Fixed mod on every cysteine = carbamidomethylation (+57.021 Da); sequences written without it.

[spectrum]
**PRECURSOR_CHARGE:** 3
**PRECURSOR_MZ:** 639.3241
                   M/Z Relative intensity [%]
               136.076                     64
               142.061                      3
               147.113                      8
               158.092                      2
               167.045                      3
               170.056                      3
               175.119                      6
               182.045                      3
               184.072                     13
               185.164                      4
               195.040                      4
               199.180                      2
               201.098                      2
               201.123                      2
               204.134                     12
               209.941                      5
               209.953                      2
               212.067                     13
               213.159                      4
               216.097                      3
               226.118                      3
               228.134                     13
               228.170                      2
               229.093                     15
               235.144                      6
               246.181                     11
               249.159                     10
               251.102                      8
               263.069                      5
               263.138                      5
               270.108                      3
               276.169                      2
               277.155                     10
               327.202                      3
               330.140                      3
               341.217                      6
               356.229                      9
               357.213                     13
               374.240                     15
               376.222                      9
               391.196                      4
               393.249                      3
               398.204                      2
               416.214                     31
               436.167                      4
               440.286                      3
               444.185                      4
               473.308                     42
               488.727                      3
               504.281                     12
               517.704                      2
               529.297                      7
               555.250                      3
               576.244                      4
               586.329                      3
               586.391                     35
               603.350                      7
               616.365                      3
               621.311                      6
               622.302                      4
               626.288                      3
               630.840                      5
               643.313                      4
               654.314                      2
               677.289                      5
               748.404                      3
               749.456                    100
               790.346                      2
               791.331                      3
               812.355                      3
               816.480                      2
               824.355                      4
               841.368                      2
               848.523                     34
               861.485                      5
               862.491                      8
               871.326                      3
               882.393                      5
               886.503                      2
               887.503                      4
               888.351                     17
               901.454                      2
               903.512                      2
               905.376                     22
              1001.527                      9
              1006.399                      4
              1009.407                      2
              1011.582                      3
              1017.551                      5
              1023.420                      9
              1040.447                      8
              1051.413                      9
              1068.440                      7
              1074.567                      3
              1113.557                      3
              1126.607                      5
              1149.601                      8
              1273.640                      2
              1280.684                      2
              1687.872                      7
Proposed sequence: NNTNKAM(+15.99)DYVYIVQVK
Assignment confidence: confident
Lower-ranked matches: none in contention
Mods: oxidation on M7
Elemental formula: C84H134N22O27S
Mass error: -0.2 ppm
Matched intensity: 68%
Backbone bonds with an ion: 14 of 15
Protein match: Putative Surface associated S-layer protein (NCAV_0187, A0A2K5AP30)
Protein positions: 1164-1179
Measured neutral mass: 1914.950 Da
Peak annotations: y(1) (147.113), y(2) (246.181), y(3) (374.240), y(4) (473.308), y(5) (586.391), y(6) (749.456), y(7) (848.523), y(8) (1011.582), y(9) (1126.607), y(10) (1273.640), y(14) (1687.872), y(15)^2 (901.454), b(2) (229.093), b(3) (330.140), b(4) (444.185), b(6) (643.313), b(7) (790.346), b(8) (905.376), b(9) (1068.440), y(2)-H2O (228.170), y(3)-H2O (356.229), y(3)-NH3 (357.213), y(11)-CH4SO (1280.684), b(2)-NH3 (212.067), b(5)-NH3 (555.250), b(6)-NH3 (626.288), b(8)-NH3 (888.351), b(9)-NH3 (1051.413), a(2) (201.098), a(9) (1040.447), internal-IV-CO (185.164), internal-IV (213.159), internal-NT (216.097), internal-VQ (228.134), internal-YV-CO (235.144), internal-YI-CO (249.159), internal-M(+15.99)D (263.069), internal-YV (263.138), internal-YI (277.155), internal-VQV (327.202), internal-IVQ (341.217), internal-VYI (376.222), internal-IVQV (440.286), internal-YIVQ (504.281), imm. Y (136.076)

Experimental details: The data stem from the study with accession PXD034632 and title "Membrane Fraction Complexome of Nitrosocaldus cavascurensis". The biological source of the sample is Candidatus Nitrosocaldus cavascurensis. Recorded for this sample: material: cell membrane fraction; medium: freshwater medium with 1 mM ammonium chloride and 1 mM pyruvate; setting: bioreactor batch culture at 68 °C, pH 7.0; extract: n-dodecyl-beta-D-maltoside solubilized membrane proteins, blue-native PAGE gel bands. Proteolysis: trypsin. Analysis was carried out on Q Exactive HF. Fragment m/z values are singly charged equivalents where a charge could be assigned, and as recorded otherwise.